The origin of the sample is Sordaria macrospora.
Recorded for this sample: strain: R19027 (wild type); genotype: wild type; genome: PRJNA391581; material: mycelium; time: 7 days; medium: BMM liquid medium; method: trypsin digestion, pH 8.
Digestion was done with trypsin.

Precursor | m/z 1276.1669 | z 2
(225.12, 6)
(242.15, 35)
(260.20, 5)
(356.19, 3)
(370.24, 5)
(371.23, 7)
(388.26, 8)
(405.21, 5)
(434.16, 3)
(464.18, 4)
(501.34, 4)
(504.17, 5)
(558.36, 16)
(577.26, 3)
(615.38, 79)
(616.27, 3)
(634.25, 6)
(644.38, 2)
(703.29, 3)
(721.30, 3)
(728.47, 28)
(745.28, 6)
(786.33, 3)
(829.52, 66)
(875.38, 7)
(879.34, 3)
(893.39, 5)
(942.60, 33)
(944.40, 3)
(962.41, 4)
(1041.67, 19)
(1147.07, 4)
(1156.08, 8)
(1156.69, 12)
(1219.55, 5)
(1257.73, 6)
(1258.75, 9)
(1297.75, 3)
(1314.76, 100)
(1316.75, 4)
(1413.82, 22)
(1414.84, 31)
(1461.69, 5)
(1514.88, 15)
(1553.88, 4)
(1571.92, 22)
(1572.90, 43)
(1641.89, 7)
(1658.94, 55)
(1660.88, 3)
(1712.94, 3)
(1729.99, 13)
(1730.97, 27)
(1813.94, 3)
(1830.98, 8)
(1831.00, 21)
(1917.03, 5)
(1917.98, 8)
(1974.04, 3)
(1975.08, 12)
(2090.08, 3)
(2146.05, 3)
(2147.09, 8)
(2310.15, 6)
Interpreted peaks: 260.20 y(2), 388.26 y(3), 501.34 y(4), 558.36 y(5), 615.38 y(6), 728.47 y(7), 829.52 y(8), 942.60 y(9), 1041.67 y(10), 1156.69 y(11), 1257.73 y(12), 1314.76 y(13), 1413.82 y(14), 1514.88 y(15), 1571.92 y(16), 1658.94 y(17), 1729.99 y(18), 1831.00 y(19), 1975.08 y(21), 2090.08 y(22), 2147.09 y(23), 2310.15 y(24), 242.15 b(2), 405.21 b(3), 577.26 b(5), 893.39 b(9), 370.24 y(3)-H2O, 371.23 y(3)-NH3, 1297.75 y(13)-NH3, 1553.88 y(16)-H2O, 1641.89 y(17)-NH3, 1712.94 y(18)-NH3, 1147.07 y(24)-NH3++, 225.12 b(2)-NH3, 616.27 b(6)-H2O, 703.29 b(7)-H2O, 875.38 b(9)-H2O, 962.41 b(10)-H2O, 1219.55 b(13)-H2O, 2146.05 b(23)-H2O, 356.19 internal-GGLQ, 464.18 internal-QYGD, 1414.84 y(14) isotope
Candidate: IQYGDGSTASGTVGTDVITLGGLQIK
Estimated confidence: high
Modifications: none
Backbone bonds with an ion: 22 of 25
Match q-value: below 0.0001
Precursor neutral mass: 2550.319 Da